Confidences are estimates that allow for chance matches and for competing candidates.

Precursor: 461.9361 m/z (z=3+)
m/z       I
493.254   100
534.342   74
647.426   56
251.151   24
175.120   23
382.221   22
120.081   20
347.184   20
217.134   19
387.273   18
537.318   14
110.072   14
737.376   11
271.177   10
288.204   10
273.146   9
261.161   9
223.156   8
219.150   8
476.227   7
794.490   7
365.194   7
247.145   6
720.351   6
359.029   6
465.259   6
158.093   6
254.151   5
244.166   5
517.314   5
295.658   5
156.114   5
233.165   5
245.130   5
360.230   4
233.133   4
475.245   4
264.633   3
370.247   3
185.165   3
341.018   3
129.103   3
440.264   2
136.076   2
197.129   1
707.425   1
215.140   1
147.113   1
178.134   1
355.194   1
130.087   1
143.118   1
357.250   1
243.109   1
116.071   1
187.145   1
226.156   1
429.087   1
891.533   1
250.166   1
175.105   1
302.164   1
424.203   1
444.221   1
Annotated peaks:
| m/z | ion |
|---|---|
| 175.120 | y1 +R |
| 288.204 | y2 +L |
| 387.273 | y3 +V |
| 534.342 | y4 +F |
| 647.426 | y5 +I |
| 794.490 | y6 +F |
| 251.151 | b2 +HL |
| 365.194 | b3 +N |
| 493.254 | b4 +Q |
| 295.658 | b5 2+ +P |
| 737.376 | b6 +F |
| 158.093 | y1-NH3 |
| 271.177 | y2-NH3 |
| 370.247 | y3-NH3 |
| 517.314 | y4-NH3 |
| 347.184 | b3-H2O |
| 475.245 | b4-H2O |
| 476.227 | b4-NH3 |
| 720.351 | b6-NH3 |
| 223.156 | a2 |
| 465.259 | a4 |
| 217.134 | internal PF-CO |
| 219.150 | internal FV-CO |
| 233.165 | internal FI-CO |
| 243.109 | internal NQ |
| 245.130 | internal PF |
| 247.145 | internal FV |
| 261.161 | internal FI |
| 360.230 | internal IFV |
| 110.072 | Imm-H |
| 120.081 | Imm-F |
Interpretation: HLNQPFIFVLR [firm, 99%]
Calculated monoisotopic mass: 1382.7823 Da | Precursor mass error: +3.0 ppm | Cleavages seen: 9 of 10 | From protein: Pigment epithelium-derived factor (SERPINF1, P36955) | Protein's organism: Homo sapiens | Observed mass: 1382.786 Da | Residues the ladder does not order: H1-L2

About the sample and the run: Taxon: Homo sapiens. Method used for fragmentation: HCD.